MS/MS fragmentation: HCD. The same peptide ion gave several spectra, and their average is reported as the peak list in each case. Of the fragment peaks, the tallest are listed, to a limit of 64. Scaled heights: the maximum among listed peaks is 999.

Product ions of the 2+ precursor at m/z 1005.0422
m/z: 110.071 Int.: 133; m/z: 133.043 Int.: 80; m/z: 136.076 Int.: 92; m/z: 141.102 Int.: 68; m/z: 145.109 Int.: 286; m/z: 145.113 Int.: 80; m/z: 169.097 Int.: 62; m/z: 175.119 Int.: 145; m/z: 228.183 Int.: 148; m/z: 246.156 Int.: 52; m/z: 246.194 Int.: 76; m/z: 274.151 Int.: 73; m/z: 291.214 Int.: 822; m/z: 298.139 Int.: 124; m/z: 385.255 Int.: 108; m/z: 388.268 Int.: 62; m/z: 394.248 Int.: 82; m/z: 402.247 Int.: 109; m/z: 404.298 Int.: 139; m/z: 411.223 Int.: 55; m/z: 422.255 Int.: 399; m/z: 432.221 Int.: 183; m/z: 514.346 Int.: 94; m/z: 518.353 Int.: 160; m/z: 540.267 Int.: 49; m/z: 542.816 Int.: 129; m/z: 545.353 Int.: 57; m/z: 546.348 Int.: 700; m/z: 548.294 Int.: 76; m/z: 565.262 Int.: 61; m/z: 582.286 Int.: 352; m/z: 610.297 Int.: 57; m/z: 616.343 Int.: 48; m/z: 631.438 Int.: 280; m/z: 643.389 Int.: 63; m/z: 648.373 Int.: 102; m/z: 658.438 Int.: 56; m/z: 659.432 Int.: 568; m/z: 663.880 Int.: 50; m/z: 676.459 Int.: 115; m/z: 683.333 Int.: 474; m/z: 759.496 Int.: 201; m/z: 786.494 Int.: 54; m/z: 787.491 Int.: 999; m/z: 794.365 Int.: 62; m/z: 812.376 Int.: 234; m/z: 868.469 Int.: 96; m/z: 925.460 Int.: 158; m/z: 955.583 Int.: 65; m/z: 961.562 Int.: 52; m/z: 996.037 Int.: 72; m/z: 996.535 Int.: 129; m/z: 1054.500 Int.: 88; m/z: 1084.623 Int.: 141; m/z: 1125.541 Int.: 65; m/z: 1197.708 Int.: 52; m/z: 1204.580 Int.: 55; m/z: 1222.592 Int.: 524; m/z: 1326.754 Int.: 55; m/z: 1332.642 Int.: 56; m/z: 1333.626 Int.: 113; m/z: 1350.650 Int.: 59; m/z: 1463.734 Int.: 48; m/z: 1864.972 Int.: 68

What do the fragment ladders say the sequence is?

In neutral form, the 2+ precursor at m/z 1005.0422 has a mass of 2008.070 Da.

y series read C-terminus first; origin at water plus a proton (19.018):
y1 291.214: +272.196 = K(+144.10)
y2 422.255: +131.041 = M
y ion 582.286: +160.031 = possibly C + G
y ion 683.333: +101.047 = T
y ion 812.376: +129.043 = E
y ion 925.460: +113.084 = L/I
y ion 1054.500: +129.040 = E
y ion 1125.541: +71.041 = A
y ion 1222.592: +97.051 = P
y ion 1350.650: +128.058 = Q
y ion 1463.734: +113.084 = L/I
Intact peptide (MH+) less the final y ion: 545.34 = possibly E + K(+144.10), after taking off the terminal +144.10

From the N-terminus, the b series, with one proton (1.007) as its origin:
b1 274.151: +273.144 = E with the terminal +144.10
b2 546.348: +272.197 = K(+144.10)
b3 659.432: +113.084 = L/I
b4 787.491: +128.059 = Q
b6 955.583: +168.092 = possibly A + P
b7 1084.623: +129.040 = E
b8 1197.708: +113.085 = L/I
b9 1326.754: +129.046 = E

Sequence with mass gaps: [iTRAQ4plex]-EK[iTRAQ4plex]LQPAELET[160.031]MK[iTRAQ4plex]. Any L could be I.

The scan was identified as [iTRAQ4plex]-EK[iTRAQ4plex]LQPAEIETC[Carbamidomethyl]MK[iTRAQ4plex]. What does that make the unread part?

C[Carbamidomethyl] weighs 160.031, for the gap of 160.031.
Its calculated mass is 2008.070 Da, and the precursor gives 2008.070.

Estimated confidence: very strong
Peak assignments:
m/z 291.214: y1
m/z 422.255: y2
m/z 582.286: y3
m/z 683.333: y4
m/z 812.376: y5
m/z 925.460: y6
m/z 1054.500: y7
m/z 1125.541: y8
m/z 1222.592: y9
m/z 1350.650: y10
m/z 1463.734: y11
m/z 868.469: y12²⁺
m/z 274.151: b1
m/z 546.348: b2
m/z 659.432: b3
m/z 787.491: b4
m/z 955.583: b6
m/z 1084.623: b7
m/z 542.816: b7²⁺
m/z 1197.708: b8
m/z 1326.754: b9
m/z 663.880: b9²⁺
m/z 565.262: y3-NH3
m/z 794.365: y5-H2O
m/z 1204.580: y9-H2O
m/z 1332.642: y10-H2O
m/z 1333.626: y10-NH3
m/z 246.156: a1
m/z 518.353: a2
m/z 631.438: a3
m/z 759.496: a4
m/z 996.037: p-H2O²⁺
m/z 996.535: p-NH3²⁺
m/z 141.102: internal PA-CO
m/z 169.097: internal PA
m/z 298.139: internal PAE
m/z 411.223: internal PAEI
m/z 514.346: internal K[iTRAQ4plex]LQ
m/z 540.267: internal PAEIE
m/z 133.043: imm(C(cam))
m/z 145.109: cleaved tag